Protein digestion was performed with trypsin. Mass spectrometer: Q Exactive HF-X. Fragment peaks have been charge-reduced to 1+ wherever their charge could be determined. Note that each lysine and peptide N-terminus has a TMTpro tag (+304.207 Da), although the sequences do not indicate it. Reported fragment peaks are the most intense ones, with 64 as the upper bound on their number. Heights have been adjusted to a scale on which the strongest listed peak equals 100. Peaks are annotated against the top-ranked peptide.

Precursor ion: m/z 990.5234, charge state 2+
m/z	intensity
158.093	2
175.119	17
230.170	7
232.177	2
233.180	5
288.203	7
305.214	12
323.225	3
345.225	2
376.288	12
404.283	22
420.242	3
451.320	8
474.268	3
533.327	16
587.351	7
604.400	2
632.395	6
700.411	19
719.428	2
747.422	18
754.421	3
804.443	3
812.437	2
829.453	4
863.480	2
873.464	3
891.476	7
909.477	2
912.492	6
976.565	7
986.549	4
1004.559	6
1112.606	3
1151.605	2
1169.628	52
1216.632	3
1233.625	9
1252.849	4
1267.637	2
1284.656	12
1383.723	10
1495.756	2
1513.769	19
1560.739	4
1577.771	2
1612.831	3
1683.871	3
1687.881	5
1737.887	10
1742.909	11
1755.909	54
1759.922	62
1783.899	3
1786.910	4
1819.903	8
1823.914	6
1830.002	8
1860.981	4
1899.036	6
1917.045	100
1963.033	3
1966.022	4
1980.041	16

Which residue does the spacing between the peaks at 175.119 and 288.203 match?
Gap 113.084: leucine or isoleucine (L/I), residue mass 113.084.

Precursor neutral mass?
The calculation (m/z − 1.00728) × 2 returns 1979.032 Da.

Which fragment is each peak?
y1 175.119, y2 288.203, y7 700.411, y8 829.453, y12 1233.625, b1 404.283, b2 533.327, b3 632.395, b4 747.422, b5 804.443, b6 891.476, b7 1004.559, b8 1151.605, y1-17 158.093, y9-64 912.492, y11-64 1112.606, y12-64 1169.628, y13-64 1284.656, y14-64 1383.723, b6-18 873.464, b7-18 986.549, b9-64 1216.632, a1 376.288, a3 604.400, a4 719.428, a6 863.480, a7 976.565, p 1980.041, whole tag 305.214

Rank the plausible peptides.
VEVDGSIM[Oxidation]EGGGQILR
Estimated confidence: 99%

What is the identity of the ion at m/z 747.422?
mz=747.422; ion=b4; description=the first 4 residues (VEVD), charge 1+